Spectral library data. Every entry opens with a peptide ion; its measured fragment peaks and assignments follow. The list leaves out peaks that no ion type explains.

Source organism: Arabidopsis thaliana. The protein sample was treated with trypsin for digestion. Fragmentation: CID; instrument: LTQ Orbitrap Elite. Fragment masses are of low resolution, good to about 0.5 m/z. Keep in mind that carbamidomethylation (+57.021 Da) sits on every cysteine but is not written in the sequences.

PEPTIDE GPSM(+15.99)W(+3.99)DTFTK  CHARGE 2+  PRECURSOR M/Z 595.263
224.3 50 b3-H2O+
230.3 24 y2-H2O+
248.1 63 y2+
371.1 54 b4-H2O+
389.3 60 b4+
395.4 123 y3+
496.3 275 y4+
509.2 338 y8-H2O++
518.5 233 y8++
561.4 21 b5-H2O+
566.8 242 y9++
579.2 61 b5+
586.3 999 precursor-H2O++
611.3 208 y5+
694.3 170 b6+
783.4 37 y6-H2O+
784.5 57 y6-NH3+
795.5 58 b7+
801.4 466 y6+
924.5 36 b8-H2O+
942.6 98 b8+
948.5 223 y7+
1017.6 51 y8-H2O+
1035.5 267 y8+
1036.3 25 y8+ M+1
Probability correct: 90%